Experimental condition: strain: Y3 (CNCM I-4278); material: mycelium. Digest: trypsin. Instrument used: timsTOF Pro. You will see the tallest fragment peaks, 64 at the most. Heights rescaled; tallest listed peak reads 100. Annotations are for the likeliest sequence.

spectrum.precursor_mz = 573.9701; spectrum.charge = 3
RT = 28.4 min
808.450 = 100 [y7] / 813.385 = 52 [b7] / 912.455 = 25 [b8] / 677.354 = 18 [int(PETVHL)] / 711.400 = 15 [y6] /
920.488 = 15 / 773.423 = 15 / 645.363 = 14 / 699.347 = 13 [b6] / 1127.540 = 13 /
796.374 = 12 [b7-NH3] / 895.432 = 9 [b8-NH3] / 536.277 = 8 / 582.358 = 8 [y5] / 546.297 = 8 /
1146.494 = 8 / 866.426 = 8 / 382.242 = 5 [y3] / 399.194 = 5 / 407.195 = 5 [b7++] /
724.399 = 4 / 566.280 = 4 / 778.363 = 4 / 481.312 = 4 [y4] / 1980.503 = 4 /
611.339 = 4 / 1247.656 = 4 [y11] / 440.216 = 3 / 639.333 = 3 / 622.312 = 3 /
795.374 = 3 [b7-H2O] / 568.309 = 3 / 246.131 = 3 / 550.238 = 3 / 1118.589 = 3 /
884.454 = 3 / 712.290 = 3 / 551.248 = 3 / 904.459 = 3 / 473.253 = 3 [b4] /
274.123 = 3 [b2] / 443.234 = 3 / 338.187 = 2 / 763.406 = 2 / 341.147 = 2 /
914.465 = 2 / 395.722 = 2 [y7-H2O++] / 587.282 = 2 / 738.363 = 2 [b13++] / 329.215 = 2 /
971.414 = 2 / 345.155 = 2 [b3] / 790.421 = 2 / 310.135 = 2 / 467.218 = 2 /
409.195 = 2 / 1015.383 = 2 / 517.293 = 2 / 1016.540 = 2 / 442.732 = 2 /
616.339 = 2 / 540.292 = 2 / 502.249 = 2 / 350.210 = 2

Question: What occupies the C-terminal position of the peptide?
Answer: Leucine or isoleucine (L/I)

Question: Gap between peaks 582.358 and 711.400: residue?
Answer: gap=129.042; residue=glutamate (E); residue mass=129.043

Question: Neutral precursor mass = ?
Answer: First m/z − 1.00728, then × 3: 1718.888 Da.

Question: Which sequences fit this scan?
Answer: C[Carbamidomethyl]IAKPENVPETVHLL
Confidence: 0.99

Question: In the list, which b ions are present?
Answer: b2, b3, b4, b6, b7, b8 and b13.

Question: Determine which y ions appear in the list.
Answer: y3, y4, y5, y6, y7 and y11.

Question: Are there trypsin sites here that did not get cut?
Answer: The peptide contains none.

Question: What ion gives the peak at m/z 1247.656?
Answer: Assignment for m/z 1247.656: y11, i.e. the last 11 residues (PENVPETVHLL), charge 1+.